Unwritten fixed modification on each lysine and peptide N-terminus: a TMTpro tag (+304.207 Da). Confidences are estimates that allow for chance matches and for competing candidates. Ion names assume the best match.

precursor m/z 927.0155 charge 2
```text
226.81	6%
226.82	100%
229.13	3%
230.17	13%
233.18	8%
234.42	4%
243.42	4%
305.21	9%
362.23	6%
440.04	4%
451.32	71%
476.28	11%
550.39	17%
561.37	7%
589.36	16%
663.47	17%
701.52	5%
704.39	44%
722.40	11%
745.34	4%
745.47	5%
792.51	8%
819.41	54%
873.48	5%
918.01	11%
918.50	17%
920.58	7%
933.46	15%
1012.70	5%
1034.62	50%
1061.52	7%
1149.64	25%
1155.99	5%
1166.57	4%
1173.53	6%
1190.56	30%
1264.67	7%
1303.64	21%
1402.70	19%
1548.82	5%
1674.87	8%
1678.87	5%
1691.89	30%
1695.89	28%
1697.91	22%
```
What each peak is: y1 +K 451.32, y2 +V 550.39, y3 +L 663.47, y4 +E 792.51, y6 +NQ 1034.62, y7 +N(+0.98) 1149.64, y8 +D 1264.67, b1 +G 362.23, b2 +N 476.28, b3 +L 589.36, b4 +D 704.39, b5 +N(+0.98) 819.41, b6 +N 933.46, b7 +Q 1061.52, b8 +E 1190.56, b9 +L 1303.64, b10 +V 1402.70, b8-NH3 1173.53, a3 561.37, parent-H2O^2+ 918.01, parent-NH3^2+ 918.50, cleaved tag 305.21
Proposed peptide: GNLDN(+0.98)NQELVK
Match confidence: confident
Mods: deamidation on N5 | Calculated monoisotopic mass: 1852.0187 Da | Precursor error: -1.2 ppm | Matched intensity: 62% | Source protein: Isocitrate dehydrogenase [NADP] (icdA, Q6MH39) | Location: 343-353 | Species: Bdellovibrio bacteriovorus | Precursor neutral mass: 1852.016 Da | Order taken from the database: none

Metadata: The enzyme used for digestion was trypsin. MS used: Orbitrap Fusion Lumos.